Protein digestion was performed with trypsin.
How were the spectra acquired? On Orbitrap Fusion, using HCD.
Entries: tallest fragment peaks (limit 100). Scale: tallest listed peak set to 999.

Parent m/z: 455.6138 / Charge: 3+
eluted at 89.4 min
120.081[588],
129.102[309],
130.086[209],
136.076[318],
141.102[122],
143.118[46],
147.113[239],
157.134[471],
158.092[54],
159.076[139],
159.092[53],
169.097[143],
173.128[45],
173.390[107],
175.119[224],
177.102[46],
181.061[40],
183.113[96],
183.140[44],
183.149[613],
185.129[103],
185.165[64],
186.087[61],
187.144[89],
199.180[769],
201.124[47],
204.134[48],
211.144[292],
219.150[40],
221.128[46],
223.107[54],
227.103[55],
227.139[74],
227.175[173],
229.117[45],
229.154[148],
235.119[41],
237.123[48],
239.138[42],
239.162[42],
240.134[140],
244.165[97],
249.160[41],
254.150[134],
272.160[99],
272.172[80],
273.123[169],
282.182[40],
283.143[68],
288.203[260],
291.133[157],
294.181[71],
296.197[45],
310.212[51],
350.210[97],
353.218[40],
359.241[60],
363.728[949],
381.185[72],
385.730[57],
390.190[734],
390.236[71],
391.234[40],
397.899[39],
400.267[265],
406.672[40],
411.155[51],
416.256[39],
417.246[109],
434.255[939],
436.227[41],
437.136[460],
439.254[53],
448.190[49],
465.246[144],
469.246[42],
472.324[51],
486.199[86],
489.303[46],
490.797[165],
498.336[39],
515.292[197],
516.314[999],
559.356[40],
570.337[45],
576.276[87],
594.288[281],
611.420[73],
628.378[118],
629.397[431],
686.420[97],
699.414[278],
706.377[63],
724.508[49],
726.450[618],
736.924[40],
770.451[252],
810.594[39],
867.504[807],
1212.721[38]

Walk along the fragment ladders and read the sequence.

The precursor ion at m/z 455.6138 carries charge 3+, so its neutral mass is 1363.820 Da.

Beginning at water plus a proton (19.018), read the y ions from the C-terminus:
y1 175.119: +156.101 = R
y2 272.172: +97.053 = P
y3 400.267: +128.095 = K
y4 515.292: +115.025 = D
y5 628.378: +113.086 = L/I
y6 699.414: +71.036 = A
y7 770.451: +71.037 = A
y8 867.504: +97.053 = P
How far from the last y ion to MH+? 497.32 = residues not identified by this step

Together the steps give [497.32 Da]PAALDKPR, with each open stretch written as its mass. Mass does not tell L from I, so L stands for either.

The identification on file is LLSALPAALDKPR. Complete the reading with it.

497.32 Da is LLSAL, whose residues add up to 497.321.
Calculated mass 1363.819 Da; observed 1363.820 Da.

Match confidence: 0.99
Identified fragments: {"y1-NH3": 158.092, "y1": 175.119, "a2": 199.180, "b2": 227.175, "int(PAA)": 240.134, "int(LSA-H2O)": 254.150, "int(LSA)": 272.160, "y2": 272.172, "int(ALP)": 282.182, "b3-H2O": 296.197, "y6^2": 350.210, "int(ALPA)": 353.218, "y7^2": 385.730, "y3": 400.267, "y8^2": 434.255, "y9^2": 490.797, "y4": 515.292, "y5": 628.378, "y6": 699.414, "y7": 770.451, "y8": 867.504}